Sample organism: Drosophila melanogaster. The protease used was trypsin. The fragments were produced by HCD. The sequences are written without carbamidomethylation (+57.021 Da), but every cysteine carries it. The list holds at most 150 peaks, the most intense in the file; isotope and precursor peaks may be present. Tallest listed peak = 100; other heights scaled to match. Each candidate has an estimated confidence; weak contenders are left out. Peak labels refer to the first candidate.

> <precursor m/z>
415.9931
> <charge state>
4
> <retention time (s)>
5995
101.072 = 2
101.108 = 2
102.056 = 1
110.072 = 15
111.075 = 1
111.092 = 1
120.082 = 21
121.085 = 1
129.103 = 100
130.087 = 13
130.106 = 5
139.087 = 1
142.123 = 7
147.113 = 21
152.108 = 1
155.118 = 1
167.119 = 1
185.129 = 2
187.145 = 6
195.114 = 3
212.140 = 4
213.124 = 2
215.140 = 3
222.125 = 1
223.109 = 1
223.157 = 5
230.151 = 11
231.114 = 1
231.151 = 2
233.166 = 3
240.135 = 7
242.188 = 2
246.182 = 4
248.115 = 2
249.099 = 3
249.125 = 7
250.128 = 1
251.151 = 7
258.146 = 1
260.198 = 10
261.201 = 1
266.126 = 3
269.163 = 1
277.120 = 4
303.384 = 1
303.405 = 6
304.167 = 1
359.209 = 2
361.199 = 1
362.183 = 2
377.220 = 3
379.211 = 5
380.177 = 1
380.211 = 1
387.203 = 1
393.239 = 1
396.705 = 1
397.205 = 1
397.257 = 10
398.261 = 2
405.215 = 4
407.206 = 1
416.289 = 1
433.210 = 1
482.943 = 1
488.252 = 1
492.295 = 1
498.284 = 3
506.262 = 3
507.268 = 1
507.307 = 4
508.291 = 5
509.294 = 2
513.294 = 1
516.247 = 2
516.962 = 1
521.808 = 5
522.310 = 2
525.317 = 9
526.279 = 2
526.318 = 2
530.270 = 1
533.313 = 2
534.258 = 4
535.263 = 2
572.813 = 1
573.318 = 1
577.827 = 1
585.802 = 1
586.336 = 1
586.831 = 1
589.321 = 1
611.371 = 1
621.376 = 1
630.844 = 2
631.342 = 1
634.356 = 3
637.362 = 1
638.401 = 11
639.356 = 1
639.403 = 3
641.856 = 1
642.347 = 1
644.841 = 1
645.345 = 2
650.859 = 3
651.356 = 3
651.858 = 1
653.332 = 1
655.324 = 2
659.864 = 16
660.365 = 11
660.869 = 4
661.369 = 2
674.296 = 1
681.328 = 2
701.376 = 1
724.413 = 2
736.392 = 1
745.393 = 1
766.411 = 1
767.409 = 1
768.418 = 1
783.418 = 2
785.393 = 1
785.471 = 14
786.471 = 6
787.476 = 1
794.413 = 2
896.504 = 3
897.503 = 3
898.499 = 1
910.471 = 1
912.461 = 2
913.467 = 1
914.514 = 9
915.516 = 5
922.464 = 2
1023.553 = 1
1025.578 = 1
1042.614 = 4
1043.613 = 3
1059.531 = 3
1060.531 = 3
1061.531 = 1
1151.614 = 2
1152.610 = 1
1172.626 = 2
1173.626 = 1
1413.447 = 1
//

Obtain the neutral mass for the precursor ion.
M = (m/z − 1.00728) × 4 = 1659.943 Da.

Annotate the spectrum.
- y1 +K, 147.113
- y2 +I, 260.198
- y3 +H, 397.257
- y4 +Q, 525.317
- y5 +L, 638.401
- y6 +F, 785.471
- y6^2, 393.239
- y7 +E, 914.514
- y8 +K, 1042.614
- y8^2, 521.808
- y10^2 +FE, 659.864
- y11^3 +K, 482.943
- b2 +IT, 215.140
- b8, 1023.553
- b11^2 +LQH, 701.376
- y1-H2O, 129.103
- y1-NH3, 130.087
- y2-H2O, 242.188
- y4-H2O, 507.307
- y4-NH3, 508.291
- y5-NH3, 621.376
- y7-H2O, 896.504
- y8-NH3, 1025.578
- y8-NH3^2, 513.294
- y10-H2O^2, 650.859
- y10-NH3^2, 651.356
- a2, 187.145
- internal TKF-H2O, 359.209
- internal TKF, 377.220
- internal LQH, 379.211
- internal KFE-H2O, 387.203
- internal KFE, 405.215
- internal LQHI, 492.295
- internal TKFE, 506.262
- internal FLQH, 526.279
- internal KFEK, 533.313
- internal FEKE, 534.258
- immonium Q, 101.072
- immonium K, 101.108
- immonium E, 102.056
- immonium H, 110.072
- immonium F, 120.082
- immonium H iso1, 111.075
- immonium F iso1, 121.085
- y1-H2O iso1, 130.106
- y2 iso1, 261.201
- internal LQH iso1, 380.211
- y3 iso1, 398.261
- internal TKFE iso1, 507.268
- y4-NH3 iso1, 509.294
- y8^2 iso1, 522.310
- y4 iso1, 526.318
- internal FEKE iso1, 535.263
- y5 iso1, 639.403
- y10-NH3^2 iso1, 651.858
- y10^2 iso1, 660.365
- y10^2 iso2, 660.869
- y10^2 iso3, 661.369
- y6 iso1, 786.471
- y6 iso2, 787.476
- y7-H2O iso1, 897.503
- y7-H2O iso2, 898.499
- y7 iso1, 915.516
- y8 iso1, 1043.613

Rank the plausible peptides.
- ITKFEKEFLQHIK (very strong)

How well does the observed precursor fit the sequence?
Taking 415.9910 as the calculated m/z, the error equals +5.1 ppm.

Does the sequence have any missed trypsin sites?
2: after K3 and K6.

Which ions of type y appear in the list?
y1, y2, y3, y4, y5, y6, y7, y8, y10 and y11.